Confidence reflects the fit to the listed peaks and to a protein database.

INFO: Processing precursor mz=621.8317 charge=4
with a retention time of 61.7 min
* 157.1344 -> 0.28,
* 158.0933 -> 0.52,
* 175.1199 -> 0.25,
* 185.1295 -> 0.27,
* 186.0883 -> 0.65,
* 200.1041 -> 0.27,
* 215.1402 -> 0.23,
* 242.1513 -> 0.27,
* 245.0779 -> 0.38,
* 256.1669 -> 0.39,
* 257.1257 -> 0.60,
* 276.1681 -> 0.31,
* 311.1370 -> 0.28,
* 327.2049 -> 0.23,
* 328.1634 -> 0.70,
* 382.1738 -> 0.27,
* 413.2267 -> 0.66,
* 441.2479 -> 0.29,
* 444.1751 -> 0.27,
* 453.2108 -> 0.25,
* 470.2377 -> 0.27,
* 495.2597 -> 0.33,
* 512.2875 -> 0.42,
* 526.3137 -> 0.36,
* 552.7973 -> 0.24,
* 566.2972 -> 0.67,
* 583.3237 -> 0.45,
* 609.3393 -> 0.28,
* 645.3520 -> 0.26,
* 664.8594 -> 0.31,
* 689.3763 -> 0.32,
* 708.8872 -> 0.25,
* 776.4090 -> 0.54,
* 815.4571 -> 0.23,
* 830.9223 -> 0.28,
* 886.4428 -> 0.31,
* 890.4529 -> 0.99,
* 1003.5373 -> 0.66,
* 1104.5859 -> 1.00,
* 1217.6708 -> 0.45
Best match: NAAAIAALQDEAQLTLNSYIHTR [confident, 99%]
Molecular formula: C107H174N32O36
Matched intensity: 92%
Cleavages seen: 18 of 22
Protein match: Nuclear receptor subfamily 2 group E member 1 (NR2E1, Q9Y466)
Ion assignments:
* 157.1344 -> 0.28 "internal-AI-CO",
* 158.0933 -> 0.52 "a2",
* 175.1199 -> 0.25 "y1",
* 185.1295 -> 0.27 "internal-AI",
* 186.0883 -> 0.65 "b2",
* 200.1041 -> 0.27 "internal-AQ",
* 215.1402 -> 0.23 "internal-LT",
* 242.1513 -> 0.27 "internal-LQ",
* 245.0779 -> 0.38 "internal-DE",
* 256.1669 -> 0.39 "internal-AAI",
* 257.1257 -> 0.60 "b3",
* 276.1681 -> 0.31 "y2",
* 311.1370 -> 0.28 "b4-NH3",
* 327.2049 -> 0.23 "internal-AAAI",
* 328.1634 -> 0.70 "b4",
* 382.1738 -> 0.27 "n/a",
* 413.2267 -> 0.66 "y3",
* 441.2479 -> 0.29 "b5",
* 444.1751 -> 0.27 "internal-QDEA",
* 453.2108 -> 0.25 "n/a",
* 470.2377 -> 0.27 "n/a",
* 495.2597 -> 0.33 "b6-NH3",
* 512.2875 -> 0.42 "b6",
* 526.3137 -> 0.36 "y4",
* 552.7973 -> 0.24 "y9++",
* 566.2972 -> 0.67 "b7-NH3",
* 583.3237 -> 0.45 "b7",
* 609.3393 -> 0.28 "y10++",
* 645.3520 -> 0.26 "n/a",
* 664.8594 -> 0.31 "y11-NH3++",
* 689.3763 -> 0.32 "y5",
* 708.8872 -> 0.25 "y12++",
* 776.4090 -> 0.54 "y6",
* 815.4571 -> 0.23 "n/a",
* 830.9223 -> 0.28 "y14++",
* 886.4428 -> 0.31 "y15-NH3++",
* 890.4529 -> 0.99 "y7",
* 1003.5373 -> 0.66 "y8",
* 1104.5859 -> 1.00 "y9",
* 1217.6708 -> 0.45 "y10"

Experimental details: Material from Homo sapiens was analysed. Digested with trypsin. Fragmentation by HCD.